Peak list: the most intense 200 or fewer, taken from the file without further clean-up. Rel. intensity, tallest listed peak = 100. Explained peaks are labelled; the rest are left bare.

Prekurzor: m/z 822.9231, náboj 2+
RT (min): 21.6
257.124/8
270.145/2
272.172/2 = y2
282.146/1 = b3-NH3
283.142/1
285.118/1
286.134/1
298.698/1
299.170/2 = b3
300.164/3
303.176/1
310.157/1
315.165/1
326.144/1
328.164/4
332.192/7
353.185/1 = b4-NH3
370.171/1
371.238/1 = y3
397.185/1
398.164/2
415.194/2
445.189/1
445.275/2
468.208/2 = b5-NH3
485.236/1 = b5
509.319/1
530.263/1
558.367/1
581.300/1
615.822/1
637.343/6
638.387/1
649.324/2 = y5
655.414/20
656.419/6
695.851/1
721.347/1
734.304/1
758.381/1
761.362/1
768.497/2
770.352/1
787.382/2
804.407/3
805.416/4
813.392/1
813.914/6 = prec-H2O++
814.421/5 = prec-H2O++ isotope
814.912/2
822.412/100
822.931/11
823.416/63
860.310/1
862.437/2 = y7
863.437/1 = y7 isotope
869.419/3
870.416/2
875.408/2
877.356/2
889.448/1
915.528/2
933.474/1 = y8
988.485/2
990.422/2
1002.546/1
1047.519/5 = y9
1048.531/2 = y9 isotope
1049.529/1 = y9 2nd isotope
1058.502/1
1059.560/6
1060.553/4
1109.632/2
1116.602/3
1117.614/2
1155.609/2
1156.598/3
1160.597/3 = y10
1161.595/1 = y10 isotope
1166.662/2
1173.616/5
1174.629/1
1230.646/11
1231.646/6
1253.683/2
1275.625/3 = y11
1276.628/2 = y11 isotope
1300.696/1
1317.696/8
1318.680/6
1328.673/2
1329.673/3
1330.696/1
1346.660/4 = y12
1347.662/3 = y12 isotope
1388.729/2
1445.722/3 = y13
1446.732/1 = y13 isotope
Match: QAVADINANVYDVPR
Confidence in the match: very high
PTMs: none
Molecular formula: C71H113N21O24
Calculated mass: 1643.8267 Da
Precursor error: +3.0 ppm
Cleavages seen: 10 of 14
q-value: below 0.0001
From protein: Acetyltransferase, GNAT family (MXAN_4161, Q1D4T7)
Organism: Myxococcus xanthus
Neutral mass: 1643.832 Da

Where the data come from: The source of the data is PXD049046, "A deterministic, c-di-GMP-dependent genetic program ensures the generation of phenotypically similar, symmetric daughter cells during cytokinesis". Source organism: Myxococcus xanthus. Cells with biotin 100 µM and cephalexin 35 µg/ml for 4 h; RIPA lysis, streptavidin bead enrichment, on-bead trypsin digest, C18 desalting; nanoLC C18 40 min gradient, Orbitrap Exploris 480, data-dependent acquisition. Protease for the digest: trypsin. The instrument in this experiment was Orbitrap Exploris 480; ions were fragmented by HCD.